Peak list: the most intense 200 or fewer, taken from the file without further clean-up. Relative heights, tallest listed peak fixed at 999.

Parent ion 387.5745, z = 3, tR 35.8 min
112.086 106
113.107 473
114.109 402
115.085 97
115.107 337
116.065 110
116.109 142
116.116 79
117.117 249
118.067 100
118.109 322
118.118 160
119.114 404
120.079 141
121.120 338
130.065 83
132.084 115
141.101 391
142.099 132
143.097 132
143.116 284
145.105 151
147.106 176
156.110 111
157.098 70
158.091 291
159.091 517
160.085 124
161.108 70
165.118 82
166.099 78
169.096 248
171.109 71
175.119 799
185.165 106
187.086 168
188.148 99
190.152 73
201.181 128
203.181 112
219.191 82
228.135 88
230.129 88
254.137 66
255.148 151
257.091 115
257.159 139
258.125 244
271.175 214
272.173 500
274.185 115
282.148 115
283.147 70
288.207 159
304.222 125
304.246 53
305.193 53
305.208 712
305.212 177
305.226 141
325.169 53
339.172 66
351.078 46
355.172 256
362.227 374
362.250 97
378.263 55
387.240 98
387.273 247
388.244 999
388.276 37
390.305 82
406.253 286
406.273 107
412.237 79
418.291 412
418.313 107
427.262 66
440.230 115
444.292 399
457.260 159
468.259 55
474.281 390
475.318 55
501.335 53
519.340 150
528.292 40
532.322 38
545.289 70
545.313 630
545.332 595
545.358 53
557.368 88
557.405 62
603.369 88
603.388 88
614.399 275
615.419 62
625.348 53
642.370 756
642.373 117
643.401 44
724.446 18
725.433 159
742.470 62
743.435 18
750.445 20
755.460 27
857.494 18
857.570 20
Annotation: [(175.119, "y1"), (288.207, "y2"), (474.281, "y3"), (545.313, "y4"), (642.373, "y5"), (755.460, "y6"), (406.253, "b1"), (519.340, "b2"), (158.091, "y1-NH3"), (271.175, "y2-NH3"), (457.260, "y3-NH3"), (528.292, "y4-NH3"), (625.348, "y5-NH3"), (501.335, "b2-H2O"), (378.263, "a1"), (468.259, "int. LPAW"), (112.086, "immonium R-NH3"), (159.091, "immonium W"), (305.212, "whole tag"), (113.107, "tag reporter"), (114.109, "tag reporter"), (115.107, "tag reporter"), (116.109, "tag reporter"), (116.116, "tag reporter"), (117.117, "tag reporter"), (118.109, "tag reporter"), (118.118, "tag reporter"), (119.114, "tag reporter"), (121.120, "tag reporter")]
Sequence: (itraq8)-TLPAWIR 99%
Share of listed intensity explained: 36%; Backbone bonds with an ion: 6 of 6; Residues the ladder does not order: none

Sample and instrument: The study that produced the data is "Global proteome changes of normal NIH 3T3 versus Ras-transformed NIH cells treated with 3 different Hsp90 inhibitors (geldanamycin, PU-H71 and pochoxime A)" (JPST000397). Source species: Mus musculus. Protease: trypsin. The instrument in this experiment was TripleTOF 5600.